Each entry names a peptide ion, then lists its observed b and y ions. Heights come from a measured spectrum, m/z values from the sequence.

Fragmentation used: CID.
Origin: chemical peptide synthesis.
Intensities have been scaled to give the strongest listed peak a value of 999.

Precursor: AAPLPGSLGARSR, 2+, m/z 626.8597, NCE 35
<pre>
[240.134,70] (b3)
[262.151,20] (y2)
[353.218,30] (b4)
[402.228,30] (y8++)
[418.252,20] (y3)
[450.754,589] (y9++)
[489.289,20] (y4)
[496.288,60] (b11++)
[507.293,20] (b6)
[539.804,20] (b12++)
[546.311,70] (y5)
[555.823,999] (y11++)
[591.341,100] (y12++)
[594.325,50] (b7)
[659.395,50] (y6)
[707.409,10] (b8)
[746.427,30] (y7)
[764.430,10] (b9)
[803.448,30] (y8)
[900.501,370] (y9)
[991.568,50] (b11)
[1013.585,30] (y10)
[1078.600,40] (b12)
[1110.638,20] (y11)
</pre>

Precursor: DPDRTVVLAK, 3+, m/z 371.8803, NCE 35
<pre>
[147.113,30] (y1)
[166.121,30] (y3++)
[213.087,60] (b2)
[215.655,150] (y4++)
[218.150,70] (y2)
[242.611,20] (b4++)
[265.189,30] (y5++)
[293.135,110] (b5++)
[315.713,20] (y6++)
[328.114,40] (b3)
[331.234,330] (y3)
[342.669,380] (b6++)
[392.203,140] (b7++)
[393.763,40] (y7++)
[430.302,999] (y4)
[448.745,80] (b8++)
[451.277,490] (y8++)
[484.215,100] (b4)
[499.803,80] (y9++)
[529.371,70] (y5)
[585.263,130] (b5)
[630.419,10] (y6)
[684.331,110] (b6)
[783.400,10] (b7)
</pre>

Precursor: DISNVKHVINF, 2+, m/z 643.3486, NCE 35
<pre>
[229.118,80] (b2)
[280.129,320] (y2)
[316.150,30] (b3)
[393.213,90] (y3)
[397.711,20] (b7++)
[430.193,50] (b4)
[447.246,210] (b8++)
[485.777,60] (y8++)
[492.282,30] (y4)
[503.788,150] (b9++)
[529.262,849] (b5)
[560.809,460] (b10++)
[585.835,430] (y10++)
[629.341,120] (y5)
[757.436,400] (y6)
[794.416,30] (b7)
[856.504,100] (y7)
[893.484,529] (b8)
[970.547,70] (y8)
[1006.568,999] (b9)
[1057.579,180] (y9)
[1120.611,20] (b10)
</pre>

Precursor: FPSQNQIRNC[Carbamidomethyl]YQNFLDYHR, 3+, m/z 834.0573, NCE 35
<pre>
[245.128,29] (b2)
[295.638,29] (y4++)
[312.178,72] (y2)
[425.714,14] (y6++)
[460.219,43] (b4)
[475.241,463] (y3)
[482.735,43] (y7++)
[486.257,72] (b8++)
[543.278,29] (b9++)
[546.765,29] (y8++)
[574.262,43] (b5)
[590.268,304] (y4)
[623.293,130] (b10++)
[628.296,29] (y9++)
[702.321,72] (b6)
[703.352,478] (y5)
[704.825,217] (b11++)
[708.312,72] (y10++)
[765.333,159] (y11++)
[768.854,333] (b12++)
[815.405,507] (b7)
[825.876,348] (b13++)
[843.384,290] (y12++)
[850.421,246] (y6)
[899.926,362] (y13++)
[955.952,116] (b15++)
[964.464,492] (y7)
[971.506,72] (b8)
[1013.465,492] (b16++)
[1020.977,463] (y15++)
[1085.006,116] (y16++)
[1085.549,188] (b9)
[1092.522,116] (y8)
[1094.997,87] (b17++)
[1128.522,999] (y17++)
[1163.526,145] (b18++)
[1177.048,87] (y18++)
[1245.579,14] (b10)
[1255.585,72] (y9)
[1408.643,29] (b11)
[1415.616,29] (y10)
</pre>

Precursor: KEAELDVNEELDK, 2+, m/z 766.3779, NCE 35
<pre>
[258.145,90] (b2)
[262.140,130] (y2)
[329.182,70] (b3)
[375.224,220] (y3)
[423.714,20] (y7++)
[458.225,120] (b4)
[504.266,250] (y4)
[514.748,10] (b9++)
[571.309,250] (b5)
[579.270,20] (b10++)
[602.291,20] (y10++)
[633.309,140] (y5)
[637.809,20] (y11++)
[686.336,509] (b6)
[693.325,40] (b12++)
[702.330,70] (y12++)
[747.352,460] (y6)
[785.404,210] (b7)
[846.420,849] (y7)
[899.447,90] (b8)
[961.447,999] (y8)
[1028.490,230] (b9)
[1074.531,809] (y9)
[1157.532,320] (b10)
[1203.574,330] (y10)
[1270.616,280] (b11)
[1274.611,979] (y11)
[1385.643,500] (b12)
[1403.654,729] (y12)
</pre>

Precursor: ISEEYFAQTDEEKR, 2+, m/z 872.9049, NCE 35
<pre>
[303.214,120] (y2)
[330.166,10] (b3)
[432.257,80] (y3)
[459.209,50] (b4)
[488.738,20] (y8++)
[561.299,280] (y4)
[562.273,100] (y9++)
[622.272,60] (b5)
[643.804,170] (y10++)
[676.326,190] (y5)
[708.326,190] (y11++)
[769.340,60] (b6)
[772.847,230] (y12++)
[777.374,549] (y6)
[816.363,380] (y13++)
[840.377,70] (b7)
[905.432,470] (y7)
[968.436,60] (b8)
[976.469,999] (y8)
[1069.484,30] (b9)
[1123.538,899] (y9)
[1184.511,60] (b10)
[1286.601,330] (y10)
[1313.553,20] (b11)
[1415.644,60] (y11)
[1442.596,50] (b12)
[1544.686,20] (y12)
[1570.691,20] (b13)
</pre>

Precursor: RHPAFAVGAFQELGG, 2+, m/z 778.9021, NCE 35
<pre>
[294.167,60] (b2)
[375.187,10] (y4)
[454.248,20] (b9++)
[462.257,50] (b4)
[503.246,30] (y5)
[527.783,20] (b10++)
[591.812,80] (b11++)
[609.326,100] (b5)
[650.314,40] (y6)
[656.333,899] (b12++)
[680.363,160] (b6)
[712.875,999] (b13++)
[721.352,20] (y7)
[741.386,480] (b14++)
[836.453,50] (b8)
[877.441,60] (y9)
[907.490,170] (b9)
[948.479,40] (y10)
[1054.558,140] (b10)
[1095.547,30] (y11)
[1182.617,70] (b11)
[1263.637,110] (y13)
[1311.659,40] (b12)
</pre>

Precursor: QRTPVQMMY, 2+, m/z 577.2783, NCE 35
<pre>
[182.081,90] (y1)
[242.137,40] (b4++)
[285.167,30] (b2)
[291.672,20] (b5++)
[313.122,140] (y2)
[355.701,40] (b6++)
[386.215,40] (b3)
[421.221,350] (b7++)
[444.162,90] (y3)
[486.741,999] (b8++)
[513.249,20] (y8++)
[582.336,20] (b5)
[710.394,150] (b6)
[768.342,40] (y6)
[841.435,260] (b7)
[869.390,40] (y7)
[972.475,130] (b8)
</pre>

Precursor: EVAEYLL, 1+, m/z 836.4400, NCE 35
<pre>
[300.155,10] (b3)
[408.249,20] (y3)
[429.198,50] (b4)
[537.292,30] (y4)
[592.261,280] (b5)
[608.329,40] (y5)
[705.345,999] (b6)
</pre>

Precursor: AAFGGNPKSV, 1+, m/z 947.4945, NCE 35
<pre>
[333.213,30] (y3)
[347.171,20] (b4)
[404.193,20] (b5)
[430.266,889] (y4)
[518.236,400] (b6)
[544.309,100] (y5)
[601.330,250] (y6)
[615.289,100] (b7)
[658.352,320] (y7)
[743.383,300] (b8)
[805.420,649] (y8)
[830.416,999] (b9)
[876.457,50] (y9)
</pre>

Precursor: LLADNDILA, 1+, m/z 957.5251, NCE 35
<pre>
[413.239,40] (b4)
[527.282,40] (b5)
[545.293,30] (y5)
[642.309,330] (b6)
[660.320,30] (y6)
[731.357,90] (y7)
[755.393,849] (b7)
[844.441,10] (y8)
[868.477,999] (b8)
</pre>

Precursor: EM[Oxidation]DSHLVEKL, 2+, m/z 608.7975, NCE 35
<pre>
[260.197,263] (y2)
[277.085,447] (b2)
[308.605,79] (b5++)
[365.147,53] (b6++)
[369.729,79] (y6++)
[389.239,289] (y3)
[392.112,53] (b3)
[413.245,105] (y7++)
[414.681,79] (b7++)
[470.759,394] (y8++)
[479.144,210] (b4)
[488.308,552] (y4)
[543.250,920] (b9++)
[544.276,579] (y9++)
[601.392,394] (y5)
[616.203,79] (b5)
[729.287,237] (b6)
[738.451,105] (y6)
[825.483,184] (y7)
[828.356,421] (b7)
[940.510,999] (y8)
[957.398,473] (b8)
[1085.493,79] (b9)
[1087.545,53] (y9)
</pre>